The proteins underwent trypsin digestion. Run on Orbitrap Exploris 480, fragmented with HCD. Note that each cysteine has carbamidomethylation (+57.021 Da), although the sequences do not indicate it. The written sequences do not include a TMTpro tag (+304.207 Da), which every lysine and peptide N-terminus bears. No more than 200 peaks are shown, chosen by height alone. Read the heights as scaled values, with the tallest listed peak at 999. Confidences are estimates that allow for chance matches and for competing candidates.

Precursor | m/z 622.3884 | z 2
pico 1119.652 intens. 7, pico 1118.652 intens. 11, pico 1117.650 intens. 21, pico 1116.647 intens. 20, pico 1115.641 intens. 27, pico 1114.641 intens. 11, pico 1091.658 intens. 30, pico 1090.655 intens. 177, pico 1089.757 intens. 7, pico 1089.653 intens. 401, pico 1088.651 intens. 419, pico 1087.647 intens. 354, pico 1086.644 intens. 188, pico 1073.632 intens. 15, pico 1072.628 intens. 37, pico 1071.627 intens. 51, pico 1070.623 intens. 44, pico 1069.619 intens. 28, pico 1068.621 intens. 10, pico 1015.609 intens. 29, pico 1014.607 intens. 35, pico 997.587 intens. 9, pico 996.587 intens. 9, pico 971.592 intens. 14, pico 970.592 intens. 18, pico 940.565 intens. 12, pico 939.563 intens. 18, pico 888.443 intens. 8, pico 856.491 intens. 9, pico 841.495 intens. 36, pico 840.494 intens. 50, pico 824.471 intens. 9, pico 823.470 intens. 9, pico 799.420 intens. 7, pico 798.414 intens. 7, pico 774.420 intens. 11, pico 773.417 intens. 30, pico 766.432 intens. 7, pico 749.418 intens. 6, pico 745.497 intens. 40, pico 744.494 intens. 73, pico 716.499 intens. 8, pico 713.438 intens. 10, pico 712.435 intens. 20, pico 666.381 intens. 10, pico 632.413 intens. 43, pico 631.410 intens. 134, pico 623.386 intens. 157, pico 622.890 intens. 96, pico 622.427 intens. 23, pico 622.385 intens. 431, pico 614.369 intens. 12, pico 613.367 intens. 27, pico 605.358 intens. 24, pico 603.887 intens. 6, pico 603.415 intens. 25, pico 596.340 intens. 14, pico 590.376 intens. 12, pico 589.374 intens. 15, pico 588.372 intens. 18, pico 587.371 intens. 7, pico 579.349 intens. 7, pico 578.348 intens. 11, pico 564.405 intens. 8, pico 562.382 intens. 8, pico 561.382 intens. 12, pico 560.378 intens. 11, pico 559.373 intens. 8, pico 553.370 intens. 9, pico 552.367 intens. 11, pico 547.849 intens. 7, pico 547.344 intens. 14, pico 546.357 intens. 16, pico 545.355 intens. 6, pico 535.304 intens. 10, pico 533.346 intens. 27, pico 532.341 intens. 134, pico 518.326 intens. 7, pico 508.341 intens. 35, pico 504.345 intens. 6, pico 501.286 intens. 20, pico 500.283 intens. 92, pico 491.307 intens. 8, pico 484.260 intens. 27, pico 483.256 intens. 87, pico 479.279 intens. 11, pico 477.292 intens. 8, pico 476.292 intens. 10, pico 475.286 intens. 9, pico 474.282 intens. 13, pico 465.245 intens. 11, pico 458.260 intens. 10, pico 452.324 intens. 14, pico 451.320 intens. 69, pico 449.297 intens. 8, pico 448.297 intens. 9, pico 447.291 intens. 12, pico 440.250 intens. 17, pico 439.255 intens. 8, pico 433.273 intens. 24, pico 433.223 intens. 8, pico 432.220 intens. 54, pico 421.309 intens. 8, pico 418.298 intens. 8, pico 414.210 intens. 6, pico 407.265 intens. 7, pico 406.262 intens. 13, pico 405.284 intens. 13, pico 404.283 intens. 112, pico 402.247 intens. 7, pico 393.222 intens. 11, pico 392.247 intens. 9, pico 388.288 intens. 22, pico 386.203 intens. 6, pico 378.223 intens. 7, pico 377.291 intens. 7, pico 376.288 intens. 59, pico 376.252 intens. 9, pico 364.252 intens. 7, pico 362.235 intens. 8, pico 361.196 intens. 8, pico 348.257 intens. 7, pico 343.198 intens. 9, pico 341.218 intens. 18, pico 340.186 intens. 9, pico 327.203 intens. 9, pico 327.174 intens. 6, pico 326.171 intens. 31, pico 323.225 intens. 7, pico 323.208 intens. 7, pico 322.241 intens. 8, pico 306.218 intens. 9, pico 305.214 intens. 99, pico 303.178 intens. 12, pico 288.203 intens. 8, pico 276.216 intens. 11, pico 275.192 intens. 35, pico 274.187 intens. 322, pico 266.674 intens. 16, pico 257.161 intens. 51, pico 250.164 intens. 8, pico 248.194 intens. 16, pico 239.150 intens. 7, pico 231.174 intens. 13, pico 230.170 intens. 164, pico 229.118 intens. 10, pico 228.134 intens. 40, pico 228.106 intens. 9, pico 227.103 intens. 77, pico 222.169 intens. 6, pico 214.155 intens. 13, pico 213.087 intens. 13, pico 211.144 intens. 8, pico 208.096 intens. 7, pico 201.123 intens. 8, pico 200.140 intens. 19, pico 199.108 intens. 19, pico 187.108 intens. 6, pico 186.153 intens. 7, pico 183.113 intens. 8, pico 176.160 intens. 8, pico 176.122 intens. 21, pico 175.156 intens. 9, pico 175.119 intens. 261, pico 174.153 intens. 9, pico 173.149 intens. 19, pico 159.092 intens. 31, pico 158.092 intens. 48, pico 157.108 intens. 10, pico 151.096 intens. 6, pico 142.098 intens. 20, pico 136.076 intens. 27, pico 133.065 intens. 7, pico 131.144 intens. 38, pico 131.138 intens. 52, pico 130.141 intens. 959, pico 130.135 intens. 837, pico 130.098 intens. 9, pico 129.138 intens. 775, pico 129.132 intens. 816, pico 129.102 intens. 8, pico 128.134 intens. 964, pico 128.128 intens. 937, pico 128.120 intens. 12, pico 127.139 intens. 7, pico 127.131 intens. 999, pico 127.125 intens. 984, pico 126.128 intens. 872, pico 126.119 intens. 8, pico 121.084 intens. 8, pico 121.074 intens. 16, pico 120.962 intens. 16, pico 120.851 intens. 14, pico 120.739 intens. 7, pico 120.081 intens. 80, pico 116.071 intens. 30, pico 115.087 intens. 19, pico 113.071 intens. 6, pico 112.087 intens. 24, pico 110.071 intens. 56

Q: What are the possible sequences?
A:
  VQVLPEVR, probability 99%

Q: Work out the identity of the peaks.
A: 175.119: y1, 274.187: y2, 500.283: y4, 613.367: y5, 712.435: y6, 840.494: y7, 404.283: b1, 532.341: b2, 631.410: b3, 744.494: b4, 970.592: b6, 157.108: y1-H2O, 158.092: y1-NH3, 257.161: y2-NH3, 386.203: y3-NH3, 483.256: y4-NH3, 596.340: y5-NH3, 823.470: y7-NH3, 376.288: a1, 504.345: a2, 603.415: a3, 716.499: a4, 622.385: precursor++, 326.171: PEV internal, 340.186: LPE internal, 341.218: QVL internal, 439.255: VLPE internal, 112.087: imm. R-NH3, 305.214: whole tag, 126.119: tag reporter, 126.128: tag reporter, 127.125: tag reporter, 127.131: tag reporter, 127.139: tag reporter, 128.128: tag reporter, 128.134: tag reporter, 129.132: tag reporter, 129.138: tag reporter, 130.135: tag reporter, 130.141: tag reporter, 131.138: tag reporter, 131.144: tag reporter, 176.122: y1 isotope, 275.192: y2 isotope, 306.218: whole tag isotope, 327.174: PEV internal isotope, 377.291: a1 isotope, 405.284: b1 isotope, 484.260: y4-NH3 isotope, 501.286: y4 isotope, 533.346: b2 isotope, 614.369: y5 isotope, 622.890: precursor++ isotope, 632.413: b3 isotope, 713.438: y6 isotope, 745.497: b4 isotope, 824.471: y7-NH3 isotope, 841.495: y7 isotope, 971.592: b6 isotope

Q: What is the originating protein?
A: Nectin-2 (NECTIN2, Q92692), residues 36 to 43.

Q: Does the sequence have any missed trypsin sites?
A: No, none.